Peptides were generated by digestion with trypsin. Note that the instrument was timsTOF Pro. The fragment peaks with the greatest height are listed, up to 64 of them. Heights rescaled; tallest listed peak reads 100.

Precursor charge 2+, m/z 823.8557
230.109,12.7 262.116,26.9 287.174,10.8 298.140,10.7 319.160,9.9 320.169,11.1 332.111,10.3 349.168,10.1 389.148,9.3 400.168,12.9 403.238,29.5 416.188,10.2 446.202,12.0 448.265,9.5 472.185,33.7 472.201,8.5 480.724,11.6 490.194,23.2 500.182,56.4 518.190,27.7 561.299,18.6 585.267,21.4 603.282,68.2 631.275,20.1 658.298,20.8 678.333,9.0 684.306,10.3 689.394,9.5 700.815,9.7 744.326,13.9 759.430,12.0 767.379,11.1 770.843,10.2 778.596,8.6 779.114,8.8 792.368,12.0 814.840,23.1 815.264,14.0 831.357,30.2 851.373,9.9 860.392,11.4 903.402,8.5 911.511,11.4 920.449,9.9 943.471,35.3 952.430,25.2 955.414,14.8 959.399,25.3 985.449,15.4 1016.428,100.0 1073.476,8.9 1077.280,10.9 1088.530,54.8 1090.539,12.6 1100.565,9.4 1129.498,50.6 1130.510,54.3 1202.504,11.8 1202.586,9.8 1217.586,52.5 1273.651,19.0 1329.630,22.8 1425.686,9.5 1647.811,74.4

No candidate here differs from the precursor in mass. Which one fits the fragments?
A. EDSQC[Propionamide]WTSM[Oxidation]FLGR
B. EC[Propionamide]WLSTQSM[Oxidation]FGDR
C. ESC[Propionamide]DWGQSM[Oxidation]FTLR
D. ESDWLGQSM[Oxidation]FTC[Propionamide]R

The answer is ESDWLGQSM[Oxidation]FTC[Propionamide]R, option D. Totals of matched b and y ions: 2 for A, 0 for B, 0 for C and 10 for D.

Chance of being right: 99%
Matched peaks: 332.111 = b3, 349.168 = y2, 389.148 = int(SDW), 490.194 = a4, 500.182 = b4-H2O, 518.190 = b4, 603.282 = a5, 631.275 = b5, 658.298 = y10++, 744.326 = y5, 814.840 = parent-H2O++, 831.357 = y6, 952.430 = y8-CH4SO, 959.399 = y7, 1016.428 = y8, 1129.498 = y9, 1130.510 = y9 13C